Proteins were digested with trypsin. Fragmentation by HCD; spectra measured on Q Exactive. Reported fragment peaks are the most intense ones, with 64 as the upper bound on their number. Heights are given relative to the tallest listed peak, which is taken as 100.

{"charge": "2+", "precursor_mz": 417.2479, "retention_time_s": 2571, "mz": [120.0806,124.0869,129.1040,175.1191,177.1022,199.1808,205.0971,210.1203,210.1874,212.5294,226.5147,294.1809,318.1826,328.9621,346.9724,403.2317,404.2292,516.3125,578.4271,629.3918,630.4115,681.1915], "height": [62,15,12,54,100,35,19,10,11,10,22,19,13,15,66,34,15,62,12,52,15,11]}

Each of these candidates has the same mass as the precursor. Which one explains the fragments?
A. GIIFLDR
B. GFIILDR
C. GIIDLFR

B, peptide GFIILDR. Looking at matched b and y ions, we get 2 for A, 6 for B and 1 for C.

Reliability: probable
Identified fragments: 120.0806: Imm-F, 175.1191: y1, 177.1022: a2, 205.0971: b2, 318.1826: b3, 403.2317: y3, 516.3125: y4, 629.3918: y5